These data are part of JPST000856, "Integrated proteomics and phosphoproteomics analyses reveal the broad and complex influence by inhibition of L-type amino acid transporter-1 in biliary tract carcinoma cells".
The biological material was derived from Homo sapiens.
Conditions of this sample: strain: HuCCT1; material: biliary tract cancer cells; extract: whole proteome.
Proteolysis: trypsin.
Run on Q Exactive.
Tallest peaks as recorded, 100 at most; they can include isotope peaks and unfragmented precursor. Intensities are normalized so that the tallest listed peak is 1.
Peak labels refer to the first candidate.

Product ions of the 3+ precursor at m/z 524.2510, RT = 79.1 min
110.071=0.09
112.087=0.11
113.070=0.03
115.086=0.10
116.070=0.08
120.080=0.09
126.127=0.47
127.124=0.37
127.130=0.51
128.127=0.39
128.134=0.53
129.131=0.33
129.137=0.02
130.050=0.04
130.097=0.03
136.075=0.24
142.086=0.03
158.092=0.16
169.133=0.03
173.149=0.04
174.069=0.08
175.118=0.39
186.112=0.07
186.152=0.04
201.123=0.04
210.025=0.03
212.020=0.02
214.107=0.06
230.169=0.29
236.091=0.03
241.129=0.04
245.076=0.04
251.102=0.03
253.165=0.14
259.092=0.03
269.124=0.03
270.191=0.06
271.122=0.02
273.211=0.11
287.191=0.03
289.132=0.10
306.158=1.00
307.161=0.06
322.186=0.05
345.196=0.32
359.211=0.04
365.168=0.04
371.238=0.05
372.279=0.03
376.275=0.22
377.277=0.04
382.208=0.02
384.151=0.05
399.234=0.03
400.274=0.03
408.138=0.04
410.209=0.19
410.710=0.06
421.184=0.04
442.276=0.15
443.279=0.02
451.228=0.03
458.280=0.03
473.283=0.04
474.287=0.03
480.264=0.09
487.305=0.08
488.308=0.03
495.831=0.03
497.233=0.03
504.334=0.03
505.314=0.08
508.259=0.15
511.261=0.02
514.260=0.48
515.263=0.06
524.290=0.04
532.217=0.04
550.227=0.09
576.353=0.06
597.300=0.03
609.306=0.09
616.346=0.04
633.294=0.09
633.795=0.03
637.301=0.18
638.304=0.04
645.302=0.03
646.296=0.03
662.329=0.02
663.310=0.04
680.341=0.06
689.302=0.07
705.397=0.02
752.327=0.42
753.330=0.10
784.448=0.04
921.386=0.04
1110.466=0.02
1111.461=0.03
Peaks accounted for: 175.12 [y1 +R]; 306.16 [y2 +M]; 421.18 [y3 +D]; 550.23 [y4 +E]; 410.21 [y6^2+ +LR]; 345.20 [b1 +[+229.1629]-D]; 508.26 [b2 +Y]; 637.30 [b3 +E]; 752.33 [b4 +D]; 511.26 [b6^2+ +LR]; 633.29 [b8^2+ +ED]; 158.09 [y1-NH3]; 289.13 [y2-NH3]; 532.22 [y4-H2O]; 689.30 [y5-NH3]; 480.26 [a2]; 609.31 [a3]; 245.08 [int ED]; 270.19 [int LR]; 399.23 [int LRE]; 408.14 [int YED]; 514.26 [int EDLR]; 112.09 [imm R-NH3]; 136.08 [imm Y]; 230.17 [intact tag]; 126.13 [tag reporter]; 127.12 [tag reporter]; 127.13 [tag reporter]; 128.13 [tag reporter]; 128.13 [tag reporter]; 129.13 [tag reporter]; 129.14 [tag reporter]; 307.16 [y2 iso1]; 410.71 [y6^2+ iso1]; 515.26 [int EDLR iso1]; 633.80 [b8^2+ iso1]; 638.30 [b3 iso1]; 753.33 [b4 iso1]
What it could be:
* [+229.1629]-DYEDLREDMR [99%]
Cleavages seen: 8 of 9
Species: Homo sapiens
Neutral mass: 1569.731 Da
Residues the ladder does not order: L5-R6